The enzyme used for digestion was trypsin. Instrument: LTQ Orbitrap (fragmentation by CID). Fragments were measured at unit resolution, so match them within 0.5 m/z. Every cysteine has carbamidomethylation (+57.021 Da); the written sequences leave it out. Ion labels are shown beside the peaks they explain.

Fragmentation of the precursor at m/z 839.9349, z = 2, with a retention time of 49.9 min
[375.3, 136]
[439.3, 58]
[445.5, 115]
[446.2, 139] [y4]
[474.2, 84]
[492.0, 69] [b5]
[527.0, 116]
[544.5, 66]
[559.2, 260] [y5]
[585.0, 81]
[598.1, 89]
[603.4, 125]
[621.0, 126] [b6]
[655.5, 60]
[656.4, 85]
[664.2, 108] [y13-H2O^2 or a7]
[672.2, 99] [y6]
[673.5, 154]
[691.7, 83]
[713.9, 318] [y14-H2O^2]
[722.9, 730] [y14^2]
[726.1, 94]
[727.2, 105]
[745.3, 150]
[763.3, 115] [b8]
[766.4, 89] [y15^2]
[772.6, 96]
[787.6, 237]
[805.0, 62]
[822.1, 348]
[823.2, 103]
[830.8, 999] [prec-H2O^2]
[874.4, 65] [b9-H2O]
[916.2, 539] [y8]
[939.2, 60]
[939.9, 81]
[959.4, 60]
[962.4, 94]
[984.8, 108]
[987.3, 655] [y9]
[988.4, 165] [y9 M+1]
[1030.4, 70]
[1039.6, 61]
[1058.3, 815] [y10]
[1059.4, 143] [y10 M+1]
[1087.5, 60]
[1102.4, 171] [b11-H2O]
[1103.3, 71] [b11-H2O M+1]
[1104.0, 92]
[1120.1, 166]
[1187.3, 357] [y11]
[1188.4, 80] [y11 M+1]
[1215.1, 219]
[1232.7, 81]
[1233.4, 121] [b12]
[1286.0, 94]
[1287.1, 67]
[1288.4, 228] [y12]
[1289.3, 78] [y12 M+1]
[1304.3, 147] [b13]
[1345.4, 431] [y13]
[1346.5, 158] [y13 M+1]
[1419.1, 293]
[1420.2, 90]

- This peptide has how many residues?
  Residue count: 16.

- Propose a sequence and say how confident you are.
  1) FSVGTEAAEDIIADLK | 99%